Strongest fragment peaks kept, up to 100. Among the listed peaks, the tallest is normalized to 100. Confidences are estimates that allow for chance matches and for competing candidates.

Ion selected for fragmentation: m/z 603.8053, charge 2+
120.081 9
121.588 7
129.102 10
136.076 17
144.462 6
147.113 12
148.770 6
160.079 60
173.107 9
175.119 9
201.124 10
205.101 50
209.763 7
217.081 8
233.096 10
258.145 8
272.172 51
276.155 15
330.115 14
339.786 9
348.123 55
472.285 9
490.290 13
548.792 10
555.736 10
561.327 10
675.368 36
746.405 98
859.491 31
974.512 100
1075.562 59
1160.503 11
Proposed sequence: MTDLANATIEK
Est. probability: 0.99
Close rivals: none in contention
Modifications: none | Matched intensity: 69% | Protein match: Glucose-induced degradation protein 8 homolog isoform X1 (LOC113502272, A0A7E5WFU8) | Protein positions: 221-231
Fragment assignments: 974.512 y9+, 746.405 y7+, 1075.562 y10+, 348.123 b3+, 205.101 a2+, 675.368 y6+, 859.491 y8+, 276.155 y2+, 330.115 b3-H2O+, 490.290 y4+, 147.113 y1+, 129.102 y1-H2O+, 233.096 b2+, 561.327 y5+, 217.081 internal TD, 258.145 y2-H2O+

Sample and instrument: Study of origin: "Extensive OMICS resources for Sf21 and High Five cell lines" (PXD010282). The study's record names Spodoptera frugiperda and Trichoplusia ni. Conditions of this sample: strain: High Five; material: cells; extract: tryptic peptides, high pH reversed-phase prefractionated; method: MaxQuant Andromeda peak list, HCD FTMS. Digestion was done with trypsin. Fragment peaks have been charge-reduced to 1+ wherever their charge could be determined.